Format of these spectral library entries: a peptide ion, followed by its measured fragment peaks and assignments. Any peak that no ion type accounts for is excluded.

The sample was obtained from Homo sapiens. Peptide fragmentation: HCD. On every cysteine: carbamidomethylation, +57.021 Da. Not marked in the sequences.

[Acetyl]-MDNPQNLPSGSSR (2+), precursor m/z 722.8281
* 146.06[62] [a1]
* 174.06[97] [b1]
* 175.12[38] [y1]
* 198.12[11] [int(PQ-28)]
* 202.08[24] [int(DN-28)]
* 226.12[134] [int(PQ)]
* 230.08[95] [int(DN)]
* 262.15[44] [y2]
* 289.08[32] [b2]
* 340.16[174] [int(NPQ)]
* 349.18[23] [y3]
* 403.13[48] [b3]
* 406.21[36] [y4]
* 453.25[78] [int(PQNL)]
* 483.16[27] [b4-17]
* 493.24[47] [y5]
* 500.18[31] [b4]
* 513.26[86] [y10-17^2]
* 521.77[231] [y10^2]
* 572.28[52] [y6-18]
* 573.26[49] [y6-17]
* 578.79[11] [y11^2]
* 590.29[999] [y6]
* 611.21[80] [b5-17]
* 703.37[186] [y7]
* 714.31[30] [parent-17^2]
* 725.26[44] [b6-17]
* 742.28[36] [b6]
* 800.39[39] [y8-17]
* 817.42[318] [y8]
* 838.34[29] [b7-17]
* 855.37[99] [b7]
* 945.48[88] [y9]
* 1042.53[261] [y10]
Certainty: very strong, 99%

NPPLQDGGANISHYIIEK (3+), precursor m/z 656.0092
* 110.07[67] [H immonium]
* 129.10[156] [y1-18]
* 130.09[100] [y1-17]
* 147.11[244] [y1]
* 183.15[402] [int(PL-28)]
* 184.11[677] [a2]
* 195.08[77] [b2-17]
* 211.14[200] [int(PL)]
* 212.10[280] [b2]
* 258.14[143] [y2-18]
* 276.16[190] [y2]
* 292.13[80] [b3-17]
* 309.16[97] [b3]
* 339.20[120] [int(PLQ)]
* 389.24[146] [y3]
* 401.73[95] [y6^2]
* 445.24[59] [y7^2]
* 454.23[77] [int(PLQD)]
* 502.32[85] [y4]
* 558.81[42] [y9^2]
* 585.64[339] [y16^3]
* 617.99[999] [y17^3]
* 650.33[155] [parent-17^3]
* 651.35[166] [y12^2]
* 665.39[138] [y5]
* 708.86[193] [y13^2]
* 763.89[106] [y14-18^2]
* 764.38[282] [y14-17^2]
* 772.89[191] [y14^2]
* 773.39[254] [y14^2 isotope]
* 802.45[162] [y6]
* 829.43[315] [y15^2]
* 833.38[46] [b9-17]
* 850.41[115] [b9]
* 869.45[151] [y16-17^2]
* 877.96[870] [y16^2]
* 889.48[367] [y7]
* 926.48[45] [y17^2]
* 964.45[57] [b10]
* 1002.56[63] [y8]
* 1059.53[46] [b11-18]
* 1116.60[83] [y9]
* 1301.69[63] [y12]
* 1416.71[45] [y13]
* 1417.72[52] [y13 isotope]
Certainty: very strong, 99%

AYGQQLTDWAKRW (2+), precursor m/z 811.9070
* 136.08[215] [Y immonium]
* 159.09[252] [W immonium]
* 187.09[138] [y1-18]
* 207.11[319] [a2]
* 230.13[64] [int(WA-28)]
* 235.11[286] [b2]
* 258.12[144] [int(WA)]
* 314.15[108] [int(GQQ)]
* 361.20[312] [y2]
* 420.19[177] [b4]
* 489.29[242] [y3]
* 548.25[139] [b5]
* 560.33[250] [y4]
* 602.32[122] [y9^2]
* 633.34[108] [a6]
* 657.84[123] [y10-17^2]
* 661.33[119] [b6]
* 666.35[180] [y10^2]
* 686.35[131] [y11-17^2]
* 694.86[999] [y11^2]
* 746.42[521] [y5]
* 776.39[180] [y12^2]
* 802.92[251] [parent-18^2]
* 803.40[576] [parent-17^2]
* 861.44[327] [y6]
* 877.40[203] [b8]
* 962.49[810] [y7]
* 1046.46[151] [b9-17]
* 1075.57[725] [y8]
* 1134.53[62] [b10]
* 1186.62[144] [y9-17]
* 1203.63[410] [y9]
* 1388.69[149] [y11]
Certainty: very strong, 99%